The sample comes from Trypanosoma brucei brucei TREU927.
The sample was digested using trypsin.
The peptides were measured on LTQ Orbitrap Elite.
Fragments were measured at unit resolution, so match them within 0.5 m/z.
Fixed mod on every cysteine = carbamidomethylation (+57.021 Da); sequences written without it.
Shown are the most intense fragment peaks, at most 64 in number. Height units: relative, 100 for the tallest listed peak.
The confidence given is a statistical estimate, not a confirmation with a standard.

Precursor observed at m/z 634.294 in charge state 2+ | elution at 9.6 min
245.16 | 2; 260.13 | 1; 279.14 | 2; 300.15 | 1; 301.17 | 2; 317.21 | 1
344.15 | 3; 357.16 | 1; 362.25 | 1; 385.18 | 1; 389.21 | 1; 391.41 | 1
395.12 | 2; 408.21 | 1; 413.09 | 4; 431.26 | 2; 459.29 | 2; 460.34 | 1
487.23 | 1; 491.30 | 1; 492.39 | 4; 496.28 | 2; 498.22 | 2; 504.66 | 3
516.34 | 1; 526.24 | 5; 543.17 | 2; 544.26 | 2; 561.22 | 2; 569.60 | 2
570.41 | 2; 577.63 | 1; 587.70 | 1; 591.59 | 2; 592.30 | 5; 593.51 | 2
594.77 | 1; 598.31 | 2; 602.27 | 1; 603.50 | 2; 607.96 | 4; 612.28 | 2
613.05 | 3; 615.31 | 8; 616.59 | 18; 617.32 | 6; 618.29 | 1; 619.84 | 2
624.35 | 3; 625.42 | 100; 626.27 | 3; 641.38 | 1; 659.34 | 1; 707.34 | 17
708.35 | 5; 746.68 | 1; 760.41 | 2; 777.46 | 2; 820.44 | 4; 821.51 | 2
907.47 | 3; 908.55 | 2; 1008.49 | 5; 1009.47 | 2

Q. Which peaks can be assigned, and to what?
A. 592.30: y5; 707.34: y6; 820.44: y7; 907.47: y8; 1008.49: y9; 504.66: y9++; 570.41: y10++; 344.15: b3-NH3; 625.42: p-H2O++; 708.35: y6 iso1; 821.51: y7 iso1; 908.55: y8 iso1; 1009.47: y9 iso1

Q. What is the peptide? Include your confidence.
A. QMTSIDTETNK (99%)

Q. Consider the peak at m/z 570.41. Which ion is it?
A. It is y10++ at m/z 570.41: the last 10 residues (MTSIDTETNK), charge 2+.

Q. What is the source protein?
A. Kinesin-like protein (Tb08.26A17.630, Q57XC6), residues 538 to 548.

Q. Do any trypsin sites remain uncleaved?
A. It has none.

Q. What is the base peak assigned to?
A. mz=625.42; ion=p-H2O++; description=the whole peptide after loss of water